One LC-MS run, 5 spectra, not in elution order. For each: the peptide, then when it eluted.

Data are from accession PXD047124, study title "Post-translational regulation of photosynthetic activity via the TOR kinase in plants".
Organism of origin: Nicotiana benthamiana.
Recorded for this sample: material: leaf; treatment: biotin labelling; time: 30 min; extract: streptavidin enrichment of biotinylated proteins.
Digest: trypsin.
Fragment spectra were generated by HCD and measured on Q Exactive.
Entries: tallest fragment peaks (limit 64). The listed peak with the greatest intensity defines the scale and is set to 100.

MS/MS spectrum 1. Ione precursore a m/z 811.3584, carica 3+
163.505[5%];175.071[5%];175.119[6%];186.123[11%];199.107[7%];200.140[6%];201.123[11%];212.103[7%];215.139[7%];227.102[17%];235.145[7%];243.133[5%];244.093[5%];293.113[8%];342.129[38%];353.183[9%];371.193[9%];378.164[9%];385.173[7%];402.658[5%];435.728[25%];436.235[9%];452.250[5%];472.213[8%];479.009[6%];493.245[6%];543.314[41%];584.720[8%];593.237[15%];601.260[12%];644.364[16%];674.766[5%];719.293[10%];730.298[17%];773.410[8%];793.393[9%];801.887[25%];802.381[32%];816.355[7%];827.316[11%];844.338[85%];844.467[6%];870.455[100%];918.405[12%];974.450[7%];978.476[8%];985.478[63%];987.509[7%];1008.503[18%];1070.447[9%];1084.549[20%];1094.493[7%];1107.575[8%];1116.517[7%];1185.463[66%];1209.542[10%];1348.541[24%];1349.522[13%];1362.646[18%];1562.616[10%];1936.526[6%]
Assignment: REGEEENPEDYVDPETPLGEK (prob. 90%)
Fragment annotation: 543.31 = y5, 644.36 = y6, 773.41 = y7, 870.46 = y8, 435.73 = y8++, 985.48 = y9, 493.25 = y9++, 1084.55 = y10, 1362.65 = y12, 472.21 = b4, 601.26 = b5, 730.30 = b6, 844.34 = b7, 1070.45 = b9, 1185.46 = b10, 593.24 = b10++, 1348.54 = b11, 674.77 = b11++, 1562.62 = b13, 827.32 = b7-NH3, 584.72 = b10-NH3++, 199.11 = int. TP, 212.10 = int. NP, 227.10 = int. PE, 244.09 = int. EN, 342.13 = int. PED, 378.16 = int. DYV
RT: 29.9 min

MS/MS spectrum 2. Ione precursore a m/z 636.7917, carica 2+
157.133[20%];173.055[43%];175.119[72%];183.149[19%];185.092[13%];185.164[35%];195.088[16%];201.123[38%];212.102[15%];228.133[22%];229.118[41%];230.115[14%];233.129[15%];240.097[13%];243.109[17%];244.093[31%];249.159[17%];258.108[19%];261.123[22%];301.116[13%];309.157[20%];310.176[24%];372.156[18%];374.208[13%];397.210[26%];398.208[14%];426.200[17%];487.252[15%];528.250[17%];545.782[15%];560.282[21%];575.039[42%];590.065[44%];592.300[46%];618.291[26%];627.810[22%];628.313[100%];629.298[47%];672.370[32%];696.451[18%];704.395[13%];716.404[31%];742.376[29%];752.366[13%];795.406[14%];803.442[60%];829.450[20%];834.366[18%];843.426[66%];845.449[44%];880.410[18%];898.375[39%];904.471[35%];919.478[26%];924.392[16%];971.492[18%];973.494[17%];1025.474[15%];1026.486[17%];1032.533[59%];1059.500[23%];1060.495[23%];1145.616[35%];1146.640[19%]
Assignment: GDEQTITMSYK (prob. 99%)
Fragment annotation: 310.18 = y2, 397.21 = y3, 528.25 = y4, 629.30 = y5, 742.38 = y6, 843.43 = y7, 971.49 = y8, 173.06 = b2
RT: 22.2 min

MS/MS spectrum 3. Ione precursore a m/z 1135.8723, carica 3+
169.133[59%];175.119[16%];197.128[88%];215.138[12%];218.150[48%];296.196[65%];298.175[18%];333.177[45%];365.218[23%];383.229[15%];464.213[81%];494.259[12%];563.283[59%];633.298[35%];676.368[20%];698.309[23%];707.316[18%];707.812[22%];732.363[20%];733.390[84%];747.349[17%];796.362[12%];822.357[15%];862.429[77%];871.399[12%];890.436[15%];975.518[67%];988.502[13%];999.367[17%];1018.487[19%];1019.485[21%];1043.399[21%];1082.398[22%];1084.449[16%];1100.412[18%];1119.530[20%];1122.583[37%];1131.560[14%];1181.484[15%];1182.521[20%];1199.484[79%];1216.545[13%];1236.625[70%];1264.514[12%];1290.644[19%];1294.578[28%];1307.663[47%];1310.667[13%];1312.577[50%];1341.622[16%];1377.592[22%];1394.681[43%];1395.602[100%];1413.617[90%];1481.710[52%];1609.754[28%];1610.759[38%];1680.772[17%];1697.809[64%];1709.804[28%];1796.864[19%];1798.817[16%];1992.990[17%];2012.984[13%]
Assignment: LTVGPPEDDC[+57.0215]DITPVVSESSANFIEGLVMDAK (prob. 99%)
Fragment annotation: 218.15 = y2, 333.18 = y3, 464.21 = y4, 563.28 = y5, 676.37 = y6, 733.39 = y7, 862.43 = y8, 975.52 = y9, 1122.58 = y10, 1236.63 = y11, 1307.66 = y12, 1394.68 = y13, 1481.71 = y14, 1610.76 = y15, 1697.81 = y16, 1796.86 = y17, 1992.99 = y19, 215.14 = b2, 1084.45 = b10, 1199.48 = b11, 1312.58 = b12, 1413.62 = b13, 1609.75 = b15, 1290.64 = y12-NH3, 732.36 = y14-H2O++, 1680.77 = y16-NH3, 890.44 = y17-NH3++, 197.13 = b2-H2O, 296.20 = b3-H2O, 1181.48 = b11-H2O, 1395.60 = b13-H2O, 298.18 = int. TPV, 383.23 = int. PVVS
RT: 57.4 min

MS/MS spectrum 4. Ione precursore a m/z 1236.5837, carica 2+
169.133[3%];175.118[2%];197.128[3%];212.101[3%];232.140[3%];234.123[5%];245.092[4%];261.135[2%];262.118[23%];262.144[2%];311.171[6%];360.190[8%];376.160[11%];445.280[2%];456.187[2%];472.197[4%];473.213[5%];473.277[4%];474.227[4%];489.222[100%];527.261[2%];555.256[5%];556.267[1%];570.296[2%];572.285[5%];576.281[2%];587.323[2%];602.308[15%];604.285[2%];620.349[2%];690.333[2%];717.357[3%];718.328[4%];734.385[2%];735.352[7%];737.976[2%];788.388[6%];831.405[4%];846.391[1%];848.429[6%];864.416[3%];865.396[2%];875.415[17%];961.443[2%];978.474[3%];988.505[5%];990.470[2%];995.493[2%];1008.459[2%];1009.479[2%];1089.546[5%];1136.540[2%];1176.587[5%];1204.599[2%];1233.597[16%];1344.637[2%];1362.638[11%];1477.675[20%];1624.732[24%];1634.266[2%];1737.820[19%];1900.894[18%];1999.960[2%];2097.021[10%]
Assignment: NFNPVYLFDEGSTISWIPC[+57.0215]GR (prob. 99%)
Fragment annotation: 175.12 = y1, 232.14 = y2, 489.22 = y4, 602.31 = y5, 788.39 = y6, 875.42 = y7, 988.51 = y8, 1089.55 = y9, 1176.59 = y10, 1233.60 = y11, 1362.64 = y12, 1477.68 = y13, 1624.73 = y14, 1737.82 = y15, 1900.89 = y16, 1999.96 = y17, 2097.02 = y18, 262.12 = b2, 376.16 = b3, 473.21 = b4, 572.29 = b5, 735.35 = b6, 848.43 = b7, 995.49 = b8, 472.20 = y4-NH3, 1344.64 = y12-H2O, 245.09 = b2-NH3, 456.19 = b4-NH3, 555.26 = b5-NH3, 718.33 = b6-NH3, 831.41 = b7-NH3, 978.47 = b8-NH3, 234.12 = a2, 169.13 = int. PV-CO, 197.13 = int. PV, 212.10 = int. NP, 311.17 = int. NPV, 360.19 = int. PVY, 473.28 = int. PVYL
RT: 55.7 min

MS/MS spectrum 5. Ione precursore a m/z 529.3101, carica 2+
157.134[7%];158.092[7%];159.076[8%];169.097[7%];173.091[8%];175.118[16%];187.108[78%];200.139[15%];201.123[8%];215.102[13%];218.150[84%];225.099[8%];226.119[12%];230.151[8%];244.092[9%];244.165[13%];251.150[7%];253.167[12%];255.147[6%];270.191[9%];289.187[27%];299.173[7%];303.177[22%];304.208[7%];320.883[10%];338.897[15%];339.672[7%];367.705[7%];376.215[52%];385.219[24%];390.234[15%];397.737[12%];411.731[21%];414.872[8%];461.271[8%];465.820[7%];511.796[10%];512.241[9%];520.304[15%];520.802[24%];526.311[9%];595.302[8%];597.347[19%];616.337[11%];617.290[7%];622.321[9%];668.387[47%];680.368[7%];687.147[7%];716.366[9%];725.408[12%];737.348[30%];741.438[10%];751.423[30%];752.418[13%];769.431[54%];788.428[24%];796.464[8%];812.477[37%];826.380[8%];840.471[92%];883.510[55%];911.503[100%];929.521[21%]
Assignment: LRGQAAATAAK (prob. 99%)
Fragment annotation: 218.15 = y2, 289.19 = y3, 390.23 = y4, 461.27 = y5, 788.43 = y9, 270.19 = b2, 526.31 = b5, 597.35 = b6, 299.17 = b6++, 668.39 = b7, 769.43 = b8, 385.22 = b8++, 840.47 = b9, 911.50 = b10, 200.14 = y2-H2O, 201.12 = y2-NH3, 253.17 = b2-NH3, 255.15 = b5-NH3++, 751.42 = b8-H2O, 376.22 = b8-H2O++, 411.73 = b9-H2O++, 741.44 = a8, 812.48 = a9, 883.51 = a10, 520.30 = precursor-H2O++, 520.80 = precursor-NH3++, 173.09 = int. AT
RT: 13.1 min